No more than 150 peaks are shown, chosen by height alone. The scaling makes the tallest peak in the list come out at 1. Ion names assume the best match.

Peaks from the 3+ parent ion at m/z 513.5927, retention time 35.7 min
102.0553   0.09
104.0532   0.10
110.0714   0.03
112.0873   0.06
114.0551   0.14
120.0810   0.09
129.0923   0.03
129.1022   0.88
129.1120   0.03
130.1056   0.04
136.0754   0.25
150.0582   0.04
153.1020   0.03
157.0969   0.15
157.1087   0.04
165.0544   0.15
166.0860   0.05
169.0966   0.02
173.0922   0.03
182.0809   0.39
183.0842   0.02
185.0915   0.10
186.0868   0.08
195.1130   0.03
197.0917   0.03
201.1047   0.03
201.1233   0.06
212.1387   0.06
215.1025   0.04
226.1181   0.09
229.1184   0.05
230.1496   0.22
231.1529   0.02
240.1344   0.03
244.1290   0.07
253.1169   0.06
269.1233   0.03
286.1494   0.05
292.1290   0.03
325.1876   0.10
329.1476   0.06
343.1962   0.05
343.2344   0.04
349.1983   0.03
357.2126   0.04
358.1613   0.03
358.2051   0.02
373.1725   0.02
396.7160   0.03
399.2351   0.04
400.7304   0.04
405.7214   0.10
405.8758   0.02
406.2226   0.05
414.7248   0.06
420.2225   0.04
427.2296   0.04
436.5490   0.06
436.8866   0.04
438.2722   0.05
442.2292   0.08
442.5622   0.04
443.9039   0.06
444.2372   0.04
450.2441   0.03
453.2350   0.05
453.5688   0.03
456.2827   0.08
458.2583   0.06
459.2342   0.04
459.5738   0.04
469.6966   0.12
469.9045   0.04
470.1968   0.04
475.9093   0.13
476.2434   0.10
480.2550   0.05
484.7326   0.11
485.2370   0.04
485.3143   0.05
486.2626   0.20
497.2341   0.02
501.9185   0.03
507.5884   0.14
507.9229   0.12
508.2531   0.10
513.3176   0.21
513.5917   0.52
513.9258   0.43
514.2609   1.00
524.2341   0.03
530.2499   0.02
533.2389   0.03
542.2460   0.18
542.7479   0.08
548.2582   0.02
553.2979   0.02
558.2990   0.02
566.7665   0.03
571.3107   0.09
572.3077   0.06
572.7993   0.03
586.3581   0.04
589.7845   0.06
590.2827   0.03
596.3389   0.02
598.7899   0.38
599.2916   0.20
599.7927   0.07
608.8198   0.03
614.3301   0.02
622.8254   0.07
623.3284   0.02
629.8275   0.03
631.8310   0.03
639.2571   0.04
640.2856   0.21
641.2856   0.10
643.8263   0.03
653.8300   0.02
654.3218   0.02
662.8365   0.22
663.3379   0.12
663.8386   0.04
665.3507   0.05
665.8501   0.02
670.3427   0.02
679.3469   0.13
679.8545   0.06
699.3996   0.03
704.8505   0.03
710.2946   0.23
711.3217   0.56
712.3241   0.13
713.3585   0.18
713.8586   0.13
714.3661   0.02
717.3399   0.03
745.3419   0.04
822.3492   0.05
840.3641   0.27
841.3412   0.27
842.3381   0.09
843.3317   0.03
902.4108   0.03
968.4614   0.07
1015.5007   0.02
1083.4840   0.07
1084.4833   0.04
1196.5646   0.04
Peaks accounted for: 182.0809 [y1]; 253.1169 [y2]; 480.2550 [y4]; 640.2856 [y5]; 711.3217 [y6]; 840.3641 [y7]; 968.4614 [y8]; 484.7326 [y8++]; 1083.4840 [y9]; 542.2460 [y9++]; 1196.5646 [y10]; 598.7899 [y10++]; 662.8365 [y11++]; 442.2292 [y11+++]; 713.3585 [y12++]; 475.9093 [y12+++]; 114.0551 [b1]; 215.1025 [b2]; 343.1962 [b3]; 456.2827 [b4]; 571.3107 [b5]; 699.3996 [b6]; 414.7248 [b7++]; 450.2441 [b8++]; 643.8263 [b11++]; 679.3469 [b12++]; 822.3492 [y7-H2O]; 533.2389 [y9-H2O++]; 589.7845 [y10-H2O++]; 653.8300 [y11-H2O++]; 654.3218 [y11-NH3++]; 704.8505 [y12-NH3++]; 197.0917 [b2-H2O]; 325.1876 [b3-H2O]; 438.2722 [b4-H2O]; 553.2979 [b5-H2O]; 405.7214 [b7-H2O++]; 670.3427 [b12-H2O++]; 507.5884 [parent-H2O+++]; 513.5917 [parent+++]; 201.1233 [int. ID-CO]; 212.1387 [int. TK-H2O]; 229.1184 [int. ID]; 230.1496 [int. TK]; 244.1290 [int. DK]; 343.2344 [int. TKI]; 357.2126 [int. KID]; 373.1725 [int. DKE]; 458.2583 [int. TKID]; 102.0553 [imm. E]; 112.0873 [imm. R-NH3]; 129.1120 [imm. R]; 136.0754 [imm. Y]; 183.0842 [y1 isotope]; 231.1529 [int. TK isotope]; 406.2226 [b7-H2O++ isotope]; 442.5622 [y11+++ isotope]; 476.2434 [y12+++ isotope]; 485.2370 [y8++ isotope]; 507.9229 [parent-H2O+++ isotope]; 508.2531 [parent-H2O+++ 2nd isotope]; 513.9258 [parent+++ isotope]; 542.7479 [y9++ isotope]; 590.2827 [y10-H2O++ isotope]; 599.2916 [y10++ isotope]; 599.7927 [y10++ 2nd isotope]; 641.2856 [y5 isotope]; 663.3379 [y11++ isotope]; 663.8386 [y11++ 2nd isotope]; 679.8545 [b12++ isotope]; 712.3241 [y6 isotope]; 713.8586 [y12++ isotope]; 714.3661 [y12++ 2nd isotope]; 1084.4833 [y9 isotope]
Putative IDs:
1. (ac)-ATKIDKEAC(cam)RAAY, 99%
PTMs: acetylation on the N-terminus and carbamidomethylation on C9
Chemical formula: C65H107N19O22S
Mass error: +0.3 ppm
Cleavages seen: 11 of 12
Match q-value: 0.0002
Taxon: Homo sapiens

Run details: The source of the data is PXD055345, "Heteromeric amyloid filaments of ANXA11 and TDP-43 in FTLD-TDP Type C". Derived from Homo sapiens. For digestion, chymotrypsin was used. Instrument: Q Exactive Plus, HCD.